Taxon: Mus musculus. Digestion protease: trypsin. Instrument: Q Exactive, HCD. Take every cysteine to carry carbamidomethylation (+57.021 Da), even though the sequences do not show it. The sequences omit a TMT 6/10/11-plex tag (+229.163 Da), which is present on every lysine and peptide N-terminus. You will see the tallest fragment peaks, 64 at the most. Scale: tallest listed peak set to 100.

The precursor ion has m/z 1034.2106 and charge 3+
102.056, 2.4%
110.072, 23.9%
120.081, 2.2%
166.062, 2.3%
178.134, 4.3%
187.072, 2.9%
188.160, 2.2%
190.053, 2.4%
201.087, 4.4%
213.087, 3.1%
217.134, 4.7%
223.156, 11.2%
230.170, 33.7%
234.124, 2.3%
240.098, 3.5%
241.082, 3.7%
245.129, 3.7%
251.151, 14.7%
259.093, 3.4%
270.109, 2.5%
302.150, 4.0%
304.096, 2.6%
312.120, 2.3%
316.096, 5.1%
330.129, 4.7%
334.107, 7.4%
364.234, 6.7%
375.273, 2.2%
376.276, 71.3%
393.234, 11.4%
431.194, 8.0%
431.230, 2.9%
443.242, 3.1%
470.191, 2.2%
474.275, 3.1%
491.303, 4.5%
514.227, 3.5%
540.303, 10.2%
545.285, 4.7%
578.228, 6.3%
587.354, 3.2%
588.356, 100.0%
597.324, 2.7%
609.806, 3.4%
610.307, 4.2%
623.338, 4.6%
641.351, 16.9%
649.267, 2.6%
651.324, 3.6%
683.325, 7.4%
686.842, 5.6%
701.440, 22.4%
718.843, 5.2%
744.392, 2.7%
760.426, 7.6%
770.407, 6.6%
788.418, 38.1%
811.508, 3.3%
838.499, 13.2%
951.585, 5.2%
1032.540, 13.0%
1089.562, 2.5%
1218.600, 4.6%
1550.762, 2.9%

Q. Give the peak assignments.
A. y3 (588.356); y1 (376.276); b4 (788.418); intact tag (230.170); immonium H (110.072); y4 (701.440); b3 (641.351); int. IH (251.151); y5 (838.499); b6 (1032.540); b1 (393.234); int. IH-CO (223.156); b2 (540.303); int. PFGE (431.194); a4 (760.426); int. GEM(+15.99) (334.107); int. LIH (364.234); b4-H2O (770.407); int. PFGEM(+15.99) (578.228); y6 (951.585); int. GEM(+15.99)-H2O (316.096); int. FP-CO (217.134); int. AEE (330.129); b3-H2O (623.338); b8 (1218.600); y2 (491.303); int. AE (201.087); int. PFG (302.150); int. EE-H2O (241.082); int. FP (245.129); int. EE (259.093); y2-NH3 (474.275); int. PD (213.087); int. GE (187.072); int. PFGEM(+15.99)A (649.267); b7 (1089.562); immonium E (102.056); int. AEE-H2O (312.120); immonium F (120.081)

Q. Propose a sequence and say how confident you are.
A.
  YFTFPFGEM(+15.99)ALSAEEALIHLPDK 0.99

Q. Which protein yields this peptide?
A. Glycogen debranching enzyme (Agl, F8VPN4), residues 429 to 451.

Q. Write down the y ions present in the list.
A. y1, y2, y3, y4, y5 and y6.